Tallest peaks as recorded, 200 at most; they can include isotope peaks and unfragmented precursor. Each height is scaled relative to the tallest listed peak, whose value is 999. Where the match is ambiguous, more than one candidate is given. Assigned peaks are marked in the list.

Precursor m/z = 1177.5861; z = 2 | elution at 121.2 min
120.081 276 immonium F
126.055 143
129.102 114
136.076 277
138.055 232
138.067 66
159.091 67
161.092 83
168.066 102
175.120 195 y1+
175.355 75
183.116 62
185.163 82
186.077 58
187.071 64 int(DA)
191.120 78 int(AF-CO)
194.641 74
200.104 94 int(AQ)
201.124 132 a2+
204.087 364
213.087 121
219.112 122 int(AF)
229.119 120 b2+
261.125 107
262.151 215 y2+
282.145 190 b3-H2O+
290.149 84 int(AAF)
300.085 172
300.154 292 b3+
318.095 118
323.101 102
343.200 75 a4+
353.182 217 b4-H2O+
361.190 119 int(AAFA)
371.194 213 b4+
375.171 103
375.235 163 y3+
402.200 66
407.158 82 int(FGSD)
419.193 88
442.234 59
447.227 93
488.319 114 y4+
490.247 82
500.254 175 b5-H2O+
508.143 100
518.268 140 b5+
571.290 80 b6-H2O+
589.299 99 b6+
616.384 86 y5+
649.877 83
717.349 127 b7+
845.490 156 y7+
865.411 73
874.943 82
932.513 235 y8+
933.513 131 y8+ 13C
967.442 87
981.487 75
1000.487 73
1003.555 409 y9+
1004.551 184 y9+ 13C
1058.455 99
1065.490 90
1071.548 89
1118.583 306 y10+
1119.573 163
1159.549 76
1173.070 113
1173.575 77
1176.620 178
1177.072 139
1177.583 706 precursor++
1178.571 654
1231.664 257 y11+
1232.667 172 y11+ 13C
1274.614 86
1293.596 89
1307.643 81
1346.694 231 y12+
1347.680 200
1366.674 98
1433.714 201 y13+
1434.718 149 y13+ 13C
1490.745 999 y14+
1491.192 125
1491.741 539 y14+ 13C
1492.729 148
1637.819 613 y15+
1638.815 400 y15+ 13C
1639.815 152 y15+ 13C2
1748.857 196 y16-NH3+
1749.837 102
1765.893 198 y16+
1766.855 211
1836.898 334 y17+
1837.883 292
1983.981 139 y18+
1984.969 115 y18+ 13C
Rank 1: EVAAFAQFGSDLDASTQQLLSR
P(correct): 0.99
Other candidates: none close
Modifications: none; Formula: C102H160N28O36; Calculated mass: 2353.1550 Da; Error: +1.1 ppm; Matched intensity: 61%; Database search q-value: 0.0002; Order not fixed by the main ion series: E1-V2, T16-Q17

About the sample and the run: Proteins were digested with trypsin. Instrument: Q Exactive HF.